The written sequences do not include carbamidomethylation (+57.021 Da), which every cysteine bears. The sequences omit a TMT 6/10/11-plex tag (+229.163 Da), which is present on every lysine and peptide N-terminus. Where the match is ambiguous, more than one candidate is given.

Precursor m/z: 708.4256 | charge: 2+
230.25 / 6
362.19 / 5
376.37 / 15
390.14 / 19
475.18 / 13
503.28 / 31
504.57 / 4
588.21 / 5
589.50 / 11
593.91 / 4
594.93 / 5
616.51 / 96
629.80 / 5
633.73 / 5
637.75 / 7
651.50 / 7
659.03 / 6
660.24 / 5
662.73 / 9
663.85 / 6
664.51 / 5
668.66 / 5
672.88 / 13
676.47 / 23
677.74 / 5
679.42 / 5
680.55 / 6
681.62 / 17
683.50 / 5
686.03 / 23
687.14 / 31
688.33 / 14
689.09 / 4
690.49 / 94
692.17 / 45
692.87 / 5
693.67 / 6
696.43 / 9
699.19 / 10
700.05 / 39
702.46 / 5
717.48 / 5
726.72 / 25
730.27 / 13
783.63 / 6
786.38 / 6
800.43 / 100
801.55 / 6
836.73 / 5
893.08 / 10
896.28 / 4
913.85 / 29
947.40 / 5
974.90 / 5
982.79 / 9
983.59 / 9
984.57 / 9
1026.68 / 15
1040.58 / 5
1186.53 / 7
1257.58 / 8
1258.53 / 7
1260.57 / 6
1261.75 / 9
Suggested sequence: CIIPNNVK (secure)
Modified residues: only the fixed ones
Chemical formula: C57[13C]8H112N14[15N]2O16S
Matched intensity: 34%
Backbone bonds with an ion: 5 of 7
From protein: Myosin-1 (MYO1, P08964)
Protein positions: 680-687
Taxon: Saccharomyces cerevisiae
Measured neutral mass: 1414.837 Da
Residues the ladder does not order: P4-N5, N6-V7
Peak labels:
  362.19 a1
  376.37 y1
  390.14 b1
  475.18 y2 or a2
  503.28 b2
  589.50 y3
  616.51 b3
  800.43 y5
  801.55 y5 13C
  1026.68 y7
  1040.58 b7

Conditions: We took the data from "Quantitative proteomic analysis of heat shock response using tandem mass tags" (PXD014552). The sample was prepared from Saccharomyces cerevisiae. Recorded for this sample: run type: fraction series; method: TMT 2-plex, multinotch SPS-MS3, Orbitrap Fusion; fraction: super-fraction 12. MS2 resolution: low (0.5 m/z tolerance).